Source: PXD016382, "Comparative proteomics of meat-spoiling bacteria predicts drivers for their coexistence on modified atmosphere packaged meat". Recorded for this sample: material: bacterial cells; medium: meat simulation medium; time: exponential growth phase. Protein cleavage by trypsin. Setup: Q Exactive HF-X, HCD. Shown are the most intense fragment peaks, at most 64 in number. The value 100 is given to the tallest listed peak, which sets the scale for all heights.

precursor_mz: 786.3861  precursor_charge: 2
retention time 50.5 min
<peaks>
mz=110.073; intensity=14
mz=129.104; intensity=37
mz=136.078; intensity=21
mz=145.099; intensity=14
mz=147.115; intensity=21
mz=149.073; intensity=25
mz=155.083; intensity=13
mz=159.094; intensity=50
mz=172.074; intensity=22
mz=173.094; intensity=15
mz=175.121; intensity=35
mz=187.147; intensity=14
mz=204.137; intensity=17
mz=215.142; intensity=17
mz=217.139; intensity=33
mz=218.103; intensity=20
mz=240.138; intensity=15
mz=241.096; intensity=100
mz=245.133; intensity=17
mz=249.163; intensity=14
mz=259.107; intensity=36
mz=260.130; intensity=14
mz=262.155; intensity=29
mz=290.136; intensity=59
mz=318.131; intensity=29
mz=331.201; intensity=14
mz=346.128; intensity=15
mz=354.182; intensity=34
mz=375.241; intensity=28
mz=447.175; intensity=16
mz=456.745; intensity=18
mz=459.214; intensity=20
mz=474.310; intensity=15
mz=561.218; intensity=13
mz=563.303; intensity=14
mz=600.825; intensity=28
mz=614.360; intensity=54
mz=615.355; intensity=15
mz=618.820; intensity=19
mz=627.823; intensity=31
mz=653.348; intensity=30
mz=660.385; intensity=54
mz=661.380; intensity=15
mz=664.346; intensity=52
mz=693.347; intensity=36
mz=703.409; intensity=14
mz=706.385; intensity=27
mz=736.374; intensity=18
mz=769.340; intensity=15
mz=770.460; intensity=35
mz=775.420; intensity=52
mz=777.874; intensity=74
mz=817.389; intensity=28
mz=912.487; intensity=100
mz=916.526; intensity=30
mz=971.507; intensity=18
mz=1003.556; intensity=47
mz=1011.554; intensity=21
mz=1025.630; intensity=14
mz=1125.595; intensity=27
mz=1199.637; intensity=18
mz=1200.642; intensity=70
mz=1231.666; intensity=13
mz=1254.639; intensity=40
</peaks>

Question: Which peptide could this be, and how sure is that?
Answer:
1) WMENVHDWVISR, 99%

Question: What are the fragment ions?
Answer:
imm H: 110.073
imm W: 159.094
y1: 175.121
y2: 262.155
a2: 290.136
b2: 318.131
y3: 375.241
b3: 447.175
y7^2: 456.745
y4: 474.310
b4: 561.218
y9^2: 563.303
y10-H2O^2: 618.820
y10^2: 627.823
y11^2: 693.347
y6: 775.420
prec-NH3^2: 777.874
y7: 912.487
y8: 1011.554
y9: 1125.595
y10: 1254.639

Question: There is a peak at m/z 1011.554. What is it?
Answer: It is y8 at m/z 1011.554: the last 8 residues (VHDWVISR), charge 1+.

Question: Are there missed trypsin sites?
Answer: None.

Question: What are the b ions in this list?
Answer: b2, b3 and b4.

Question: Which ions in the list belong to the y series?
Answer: y1, y2, y3, y4, y6, y7, y8, y9, y10 and y11.